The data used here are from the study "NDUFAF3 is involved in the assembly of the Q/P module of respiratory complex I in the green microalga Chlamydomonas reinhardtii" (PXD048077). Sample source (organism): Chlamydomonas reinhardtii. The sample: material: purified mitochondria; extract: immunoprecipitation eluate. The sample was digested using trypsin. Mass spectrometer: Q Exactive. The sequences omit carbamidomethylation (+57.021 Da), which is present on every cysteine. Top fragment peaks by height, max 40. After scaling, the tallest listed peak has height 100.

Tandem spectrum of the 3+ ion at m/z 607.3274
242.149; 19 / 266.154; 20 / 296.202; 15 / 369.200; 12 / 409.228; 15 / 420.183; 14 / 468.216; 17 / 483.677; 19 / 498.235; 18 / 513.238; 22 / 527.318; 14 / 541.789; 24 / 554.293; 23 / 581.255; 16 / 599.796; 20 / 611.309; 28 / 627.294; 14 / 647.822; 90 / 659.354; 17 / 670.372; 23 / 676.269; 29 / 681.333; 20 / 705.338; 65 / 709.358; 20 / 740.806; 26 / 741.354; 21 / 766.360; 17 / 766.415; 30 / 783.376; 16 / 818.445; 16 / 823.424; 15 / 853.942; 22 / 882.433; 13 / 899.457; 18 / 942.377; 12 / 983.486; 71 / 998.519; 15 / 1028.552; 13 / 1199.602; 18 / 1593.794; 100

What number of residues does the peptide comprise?
Peptide length = 17 residues.

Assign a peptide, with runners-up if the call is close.
LLLADPDVTVDALDHGR, probability 99%

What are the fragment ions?
y15 = 1593.794, y12++ = 647.822, y9 = 983.486, y13++ = 705.338, y10++ = 541.789, y16++ = 853.942, y7-NH3 = 766.360, y7 = 783.376, b16++ = 823.424, y8 = 882.433, y3 = 369.200